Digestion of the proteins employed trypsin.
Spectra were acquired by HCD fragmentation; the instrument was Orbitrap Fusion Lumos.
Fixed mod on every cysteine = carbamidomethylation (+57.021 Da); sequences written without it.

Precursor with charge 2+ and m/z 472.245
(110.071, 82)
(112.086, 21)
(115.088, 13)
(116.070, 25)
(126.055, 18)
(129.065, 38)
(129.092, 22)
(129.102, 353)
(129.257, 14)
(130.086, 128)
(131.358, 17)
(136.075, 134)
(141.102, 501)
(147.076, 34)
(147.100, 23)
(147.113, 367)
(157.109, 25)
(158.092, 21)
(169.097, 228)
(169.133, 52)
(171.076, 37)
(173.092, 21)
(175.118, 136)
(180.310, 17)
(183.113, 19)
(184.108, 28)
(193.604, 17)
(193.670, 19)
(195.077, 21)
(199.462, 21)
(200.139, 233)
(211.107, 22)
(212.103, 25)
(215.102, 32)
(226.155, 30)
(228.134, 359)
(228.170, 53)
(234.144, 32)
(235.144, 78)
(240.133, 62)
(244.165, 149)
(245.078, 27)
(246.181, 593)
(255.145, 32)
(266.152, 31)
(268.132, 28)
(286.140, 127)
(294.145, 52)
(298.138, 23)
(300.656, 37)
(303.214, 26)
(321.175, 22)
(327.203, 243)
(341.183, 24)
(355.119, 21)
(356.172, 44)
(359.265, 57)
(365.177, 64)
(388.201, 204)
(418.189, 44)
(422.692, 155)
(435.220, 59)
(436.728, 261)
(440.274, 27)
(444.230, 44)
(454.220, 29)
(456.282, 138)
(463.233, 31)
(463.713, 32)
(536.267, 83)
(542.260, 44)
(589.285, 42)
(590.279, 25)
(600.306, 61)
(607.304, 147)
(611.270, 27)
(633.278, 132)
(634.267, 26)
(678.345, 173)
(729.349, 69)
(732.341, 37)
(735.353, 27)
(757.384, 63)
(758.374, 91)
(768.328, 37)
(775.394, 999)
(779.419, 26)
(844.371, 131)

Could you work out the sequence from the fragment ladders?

The precursor, m/z 472.245 with charge state 2+, has neutral mass 942.475 Da.

Stepping through the y ions from the C-terminus, beginning from water plus a proton (19.018):
y1 147.113: +128.095 = K
y2 234.144: +87.031 = S
y3 321.175: +87.031 = S
y4 435.220: +114.045 = N
y5 536.267: +101.047 = T
y6 607.304: +71.037 = A
y7 678.345: +71.041 = A
y8 775.394: +97.049 = P
From the final y ion to the whole peptide (MH+): 168.09 = possibly A + P (order not shown)

b series, reading in from the N-terminus, initial value a proton (1.007):
b2 169.097: +168.090 = possibly A + P (order not shown)
b3 266.152: +97.055 = P

So far the sequence reads [168.090]PAATNSSK, with masses in place of the unread parts.

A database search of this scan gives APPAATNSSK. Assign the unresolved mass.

The gap of 168.090 is AP, calculated 168.090.
Its calculated mass is 942.477 Da, and the precursor gives 942.475.

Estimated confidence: almost certain
Peak identities:
129.102 → y1-H2O
130.086 → y1-NH3
141.102 → a2
147.113 → y1
169.097 → b2
173.092 → int(AT)
234.144 → y2
240.133 → int(PAA)
266.152 → b3
321.175 → y3
341.183 → int(PAAT)
388.201 → y8^2
418.189 → y4-NH3
435.220 → y4
436.728 → y9^2
536.267 → y5
542.260 → int(PAATNS)
590.279 → y6-NH3
607.304 → y6
678.345 → y7
757.384 → y8-H2O
758.374 → y8-NH3
775.394 → y8